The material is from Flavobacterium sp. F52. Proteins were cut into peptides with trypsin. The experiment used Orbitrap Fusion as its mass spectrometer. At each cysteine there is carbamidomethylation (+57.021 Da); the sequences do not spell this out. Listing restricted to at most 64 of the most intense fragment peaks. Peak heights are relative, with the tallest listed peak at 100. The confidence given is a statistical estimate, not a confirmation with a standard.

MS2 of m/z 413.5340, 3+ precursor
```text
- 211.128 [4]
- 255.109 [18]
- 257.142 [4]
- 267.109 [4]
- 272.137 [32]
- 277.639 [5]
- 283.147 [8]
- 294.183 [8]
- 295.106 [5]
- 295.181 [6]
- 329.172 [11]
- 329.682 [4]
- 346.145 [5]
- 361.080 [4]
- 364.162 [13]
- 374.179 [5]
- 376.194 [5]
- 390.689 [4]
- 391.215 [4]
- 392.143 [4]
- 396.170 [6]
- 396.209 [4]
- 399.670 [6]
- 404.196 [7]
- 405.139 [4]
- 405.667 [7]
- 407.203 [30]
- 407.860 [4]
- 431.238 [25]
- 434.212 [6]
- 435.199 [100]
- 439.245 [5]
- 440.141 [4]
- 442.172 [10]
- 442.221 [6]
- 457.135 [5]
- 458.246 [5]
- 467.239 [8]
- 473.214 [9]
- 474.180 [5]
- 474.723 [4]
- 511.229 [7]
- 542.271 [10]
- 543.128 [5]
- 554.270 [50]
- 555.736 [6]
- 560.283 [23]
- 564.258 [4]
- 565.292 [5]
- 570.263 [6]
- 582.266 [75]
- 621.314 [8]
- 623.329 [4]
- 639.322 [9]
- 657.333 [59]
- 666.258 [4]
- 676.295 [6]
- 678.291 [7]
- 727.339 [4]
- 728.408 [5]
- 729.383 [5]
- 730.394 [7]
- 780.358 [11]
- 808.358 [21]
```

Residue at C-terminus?
Lysine, i.e. K.

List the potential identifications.
DRYFPEHFK
Assignment confidence: confident

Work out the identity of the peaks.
[(435.199, "b3"), (582.266, "b4"), (657.333, "y5"), (554.270, "a4"), (272.137, "b2"), (407.203, "a3"), (431.238, "y3"), (560.283, "y4"), (808.358, "b6"), (255.109, "b2-NH3"), (364.162, "internal-PEH"), (329.172, "y5++"), (542.271, "y4-H2O"), (473.214, "b7++"), (639.322, "y5-H2O"), (294.183, "y2"), (467.239, "internal-RYF"), (511.229, "internal-FPEH"), (396.170, "b6-NH3++"), (564.258, "b4-H2O"), (407.860, "prec-NH3+++"), (267.109, "internal-EH")]